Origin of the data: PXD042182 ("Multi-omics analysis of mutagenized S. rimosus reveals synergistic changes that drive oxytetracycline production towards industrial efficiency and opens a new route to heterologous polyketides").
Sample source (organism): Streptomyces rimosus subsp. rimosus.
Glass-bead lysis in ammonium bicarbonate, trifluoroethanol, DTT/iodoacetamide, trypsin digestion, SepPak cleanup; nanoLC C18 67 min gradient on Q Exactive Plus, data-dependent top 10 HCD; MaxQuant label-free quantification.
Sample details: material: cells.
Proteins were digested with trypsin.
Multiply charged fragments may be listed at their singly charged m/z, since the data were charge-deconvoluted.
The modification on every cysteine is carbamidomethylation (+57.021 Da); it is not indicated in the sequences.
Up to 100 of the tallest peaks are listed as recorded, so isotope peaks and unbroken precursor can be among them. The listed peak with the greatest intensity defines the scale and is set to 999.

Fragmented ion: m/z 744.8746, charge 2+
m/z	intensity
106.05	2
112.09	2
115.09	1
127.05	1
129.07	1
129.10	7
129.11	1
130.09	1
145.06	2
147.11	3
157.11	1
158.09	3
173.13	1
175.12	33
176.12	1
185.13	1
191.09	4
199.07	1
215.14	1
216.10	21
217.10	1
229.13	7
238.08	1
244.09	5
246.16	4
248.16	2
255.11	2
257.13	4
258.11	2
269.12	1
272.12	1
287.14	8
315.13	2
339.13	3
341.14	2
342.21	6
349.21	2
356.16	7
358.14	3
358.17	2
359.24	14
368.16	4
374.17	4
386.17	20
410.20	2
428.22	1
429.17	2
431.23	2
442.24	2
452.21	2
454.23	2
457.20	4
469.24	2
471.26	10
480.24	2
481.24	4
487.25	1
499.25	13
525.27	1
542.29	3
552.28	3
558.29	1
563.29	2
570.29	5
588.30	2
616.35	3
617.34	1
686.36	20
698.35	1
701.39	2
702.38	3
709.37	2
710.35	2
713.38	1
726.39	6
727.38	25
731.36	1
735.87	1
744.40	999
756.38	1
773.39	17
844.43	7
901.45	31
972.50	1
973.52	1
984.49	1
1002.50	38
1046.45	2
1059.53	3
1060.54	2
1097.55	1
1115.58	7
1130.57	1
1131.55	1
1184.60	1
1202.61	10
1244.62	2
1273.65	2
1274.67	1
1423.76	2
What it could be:
- TNASLTGASPSAGGAAR [near certain, 99%]
PTMs: none | Elemental formula: C59H101N21O24 | Calculated mass: 1487.7328 Da | Mass error: +1.2 ppm | Neutral mass: 1487.735 Da | Residues the ladder does not order: T1-N2, P10-A12, G13-A15
Peak assignments:
- imm R-NH3, 112.09
- int. GA, 129.07
- imm R, 129.11
- y1-H2O, 157.11
- y1-NH3, 158.09
- y1, 175.12
- y1 isotope, 176.12
- b2-NH3, 199.07
- int. LT, 215.14
- b2, 216.10
- b2 isotope, 217.10
- y2-NH3, 229.13
- y2, 246.16
- int. AGGA, 257.13
- b3-H2O, 269.12
- int. SPS, 272.12
- b3, 287.14
- b4-H2O, 356.16
- b4, 374.17
- y5, 431.23
- b5-H2O, 469.24
- b5, 487.25
- y13^2+, 558.29
- b6-H2O, 570.29
- b6, 588.30
- y8, 686.36
- b8-H2O, 698.35
- precursor-H2O^2+, 735.87
- y9, 773.39
- y10, 844.43
- y11, 901.45
- y12-H2O, 984.49
- y12, 1002.50
- y13, 1115.58
- y14-H2O, 1184.60
- y14, 1202.61
- y15, 1273.65